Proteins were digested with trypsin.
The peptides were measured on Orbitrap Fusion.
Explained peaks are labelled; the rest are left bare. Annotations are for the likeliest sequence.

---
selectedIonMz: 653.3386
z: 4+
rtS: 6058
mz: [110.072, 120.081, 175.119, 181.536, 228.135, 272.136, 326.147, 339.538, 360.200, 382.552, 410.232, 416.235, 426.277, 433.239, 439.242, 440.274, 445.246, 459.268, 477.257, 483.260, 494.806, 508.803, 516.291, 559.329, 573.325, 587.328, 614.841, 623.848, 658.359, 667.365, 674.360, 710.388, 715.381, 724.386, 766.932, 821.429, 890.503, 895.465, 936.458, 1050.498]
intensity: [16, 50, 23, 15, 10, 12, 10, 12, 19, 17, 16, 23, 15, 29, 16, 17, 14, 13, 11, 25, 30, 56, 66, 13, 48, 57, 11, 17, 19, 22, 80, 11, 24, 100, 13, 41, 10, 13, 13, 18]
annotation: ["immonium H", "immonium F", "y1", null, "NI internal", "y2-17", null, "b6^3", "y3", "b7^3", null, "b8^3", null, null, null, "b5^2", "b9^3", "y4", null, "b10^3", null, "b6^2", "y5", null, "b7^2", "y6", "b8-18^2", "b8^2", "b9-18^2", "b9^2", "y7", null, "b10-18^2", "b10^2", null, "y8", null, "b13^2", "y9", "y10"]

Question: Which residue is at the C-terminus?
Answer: R (arginine).

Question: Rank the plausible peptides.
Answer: (tmtpro)-RLTGFHETSNINDFSAGVANR, very strong